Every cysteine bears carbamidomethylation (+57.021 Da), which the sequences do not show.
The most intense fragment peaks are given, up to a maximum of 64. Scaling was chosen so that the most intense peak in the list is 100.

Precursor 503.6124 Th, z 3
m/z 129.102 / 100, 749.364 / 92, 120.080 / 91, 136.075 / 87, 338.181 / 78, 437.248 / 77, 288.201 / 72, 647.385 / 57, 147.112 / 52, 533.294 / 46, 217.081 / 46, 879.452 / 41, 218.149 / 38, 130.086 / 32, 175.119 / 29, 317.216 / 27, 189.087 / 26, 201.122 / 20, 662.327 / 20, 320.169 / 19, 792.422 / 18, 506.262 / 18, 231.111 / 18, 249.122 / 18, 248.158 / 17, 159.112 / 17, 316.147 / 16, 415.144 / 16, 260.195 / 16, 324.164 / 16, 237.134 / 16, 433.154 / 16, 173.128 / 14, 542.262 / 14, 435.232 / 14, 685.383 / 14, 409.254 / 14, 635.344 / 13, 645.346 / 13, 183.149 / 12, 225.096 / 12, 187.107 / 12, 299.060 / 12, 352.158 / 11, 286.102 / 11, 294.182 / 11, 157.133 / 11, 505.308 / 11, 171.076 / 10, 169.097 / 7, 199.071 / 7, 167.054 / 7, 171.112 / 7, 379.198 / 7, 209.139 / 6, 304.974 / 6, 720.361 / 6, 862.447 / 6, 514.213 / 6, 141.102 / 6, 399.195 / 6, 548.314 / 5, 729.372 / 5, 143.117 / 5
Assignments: 129.102 y1-H2O, 130.086 y1-NH3, 147.112 y1, 159.112 y3++, 173.128 a2, 201.122 b2, 218.149 y2, 316.147 int. SEV, 317.216 y3, 320.169 b3-H2O, 324.164 int. SHV, 338.181 b3, 409.254 a4, 433.154 int. SESE, 437.248 b4, 533.294 y5, 647.385 b6, 662.327 y6, 749.364 y7, 862.447 y8
Interpretation: LSHVPLISESEVAK (confidence 99%)
Calculated mass: 1507.8246 Da
Bonds covered: 10 of 13
Source protein: F-box only protein 38 (Fbxo38, Q8BMI0)

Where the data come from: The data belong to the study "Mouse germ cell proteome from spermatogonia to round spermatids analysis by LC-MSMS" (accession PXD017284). The sample was obtained from Mus musculus. Sample conditions: material: male germ cells; fraction: fraction 2. Digest: trypsin. Which instrument and fragmentation? Q Exactive HF and HCD.